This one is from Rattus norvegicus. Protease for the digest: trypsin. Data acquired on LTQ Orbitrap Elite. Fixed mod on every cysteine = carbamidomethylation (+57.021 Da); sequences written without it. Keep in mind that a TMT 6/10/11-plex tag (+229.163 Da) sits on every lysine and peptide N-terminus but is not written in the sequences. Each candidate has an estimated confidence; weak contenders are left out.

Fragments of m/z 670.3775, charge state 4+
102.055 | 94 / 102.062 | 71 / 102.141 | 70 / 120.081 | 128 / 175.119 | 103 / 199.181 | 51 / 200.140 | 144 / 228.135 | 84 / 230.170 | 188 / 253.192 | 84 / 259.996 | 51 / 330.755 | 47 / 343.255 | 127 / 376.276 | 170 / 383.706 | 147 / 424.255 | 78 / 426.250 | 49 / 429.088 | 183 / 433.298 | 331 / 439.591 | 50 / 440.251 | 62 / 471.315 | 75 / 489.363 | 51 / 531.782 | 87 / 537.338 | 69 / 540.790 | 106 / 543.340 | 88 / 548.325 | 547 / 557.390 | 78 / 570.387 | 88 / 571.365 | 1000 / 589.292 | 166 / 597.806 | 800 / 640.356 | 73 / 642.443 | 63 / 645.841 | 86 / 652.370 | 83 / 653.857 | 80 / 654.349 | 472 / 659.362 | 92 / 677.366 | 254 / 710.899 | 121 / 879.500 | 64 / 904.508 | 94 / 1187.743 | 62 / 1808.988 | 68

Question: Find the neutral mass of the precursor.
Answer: It comes to 2677.481 Da, via (m/z − 1.00728) × 4.

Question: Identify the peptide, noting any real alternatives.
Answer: GHLDNISNNLLIGAINIEN(+0.98)GK
Estimated probability: 99%

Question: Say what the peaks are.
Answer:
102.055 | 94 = immonium E / 102.062 | 71 = ? / 102.141 | 70 = ? / 120.081 | 128 = ? / 175.119 | 103 = ? / 199.181 | 51 = ? / 200.140 | 144 = int(NI-CO) / 228.135 | 84 = int(NI) / 230.170 | 188 = whole tag / 253.192 | 84 = ? / 259.996 | 51 = ? / 330.755 | 47 = ? / 343.255 | 127 = ? / 376.276 | 170 = y1+ / 383.706 | 147 = b5++ / 424.255 | 78 = b2+ / 426.250 | 49 = ? / 429.088 | 183 = ? / 433.298 | 331 = y2+ / 439.591 | 50 = ? / 440.251 | 62 = b6++ / 471.315 | 75 = ? / 489.363 | 51 = ? / 531.782 | 87 = b8-H2O++ / 537.338 | 69 = b3+ / 540.790 | 106 = b8++ / 543.340 | 88 = ? / 548.325 | 547 = y3+ / 557.390 | 78 = ? / 570.387 | 88 = ? / 571.365 | 1000 = ? / 589.292 | 166 = b9-NH3++ / 597.806 | 800 = b9++ / 640.356 | 73 = ? / 642.443 | 63 = ? / 645.841 | 86 = b10-NH3++ / 652.370 | 83 = b4+ / 653.857 | 80 = ? / 654.349 | 472 = b10++ / 659.362 | 92 = y4-H2O+ / 677.366 | 254 = y4+ / 710.899 | 121 = b11++ / 879.500 | 64 = b6+ / 904.508 | 94 = y6+ / 1187.743 | 62 = ? / 1808.988 | 68 = ?

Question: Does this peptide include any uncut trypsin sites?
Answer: Missed cleavages: none.

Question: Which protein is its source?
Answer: Aconitate hydratase, mitochondrial (Aco2, Q9ER34), residues 608 to 628.

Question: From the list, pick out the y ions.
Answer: y1, y2, y3, y4 and y6.

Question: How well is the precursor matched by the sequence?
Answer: By calculation the m/z is 670.3774, which means an error of +0.2 ppm.